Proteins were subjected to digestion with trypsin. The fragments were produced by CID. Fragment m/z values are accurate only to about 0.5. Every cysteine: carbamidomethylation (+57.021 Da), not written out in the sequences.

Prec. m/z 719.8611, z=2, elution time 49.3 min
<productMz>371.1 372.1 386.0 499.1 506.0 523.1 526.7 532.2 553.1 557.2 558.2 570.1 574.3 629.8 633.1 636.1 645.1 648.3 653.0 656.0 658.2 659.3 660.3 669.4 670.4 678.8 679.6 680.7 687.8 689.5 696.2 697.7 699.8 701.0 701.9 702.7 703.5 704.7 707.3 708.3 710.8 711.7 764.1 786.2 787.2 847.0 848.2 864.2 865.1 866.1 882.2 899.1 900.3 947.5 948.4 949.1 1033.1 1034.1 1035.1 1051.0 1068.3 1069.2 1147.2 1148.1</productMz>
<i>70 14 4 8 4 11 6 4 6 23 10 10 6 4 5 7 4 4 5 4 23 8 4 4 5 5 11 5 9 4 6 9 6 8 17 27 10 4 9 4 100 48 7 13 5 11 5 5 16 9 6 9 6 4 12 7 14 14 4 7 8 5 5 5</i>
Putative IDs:
1) QYTM(+15.99)LQTWPVR (0.99)
PTMs: oxidation on M4; Calculated mass: 1437.7075 Da; Mass error: +0.1 ppm; Intensity explained: 44%; Cleavages seen: 4 of 10; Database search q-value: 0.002; Order not shown by the fragments: Q1-L5, P9-R11
Explained peaks:
y3 371.1
y3 isotope 372.1
b4-NH3 523.1
y4 557.2
y4 isotope 558.2
b5-NH3 636.1
y5 658.2
y5 isotope 659.3
precursor-H2O^2+ 710.8
b6-NH3 764.1
y6 786.2
y6 isotope 787.2
b7-H2O 864.2
b7 882.2
b8 1068.3
b8 isotope 1069.2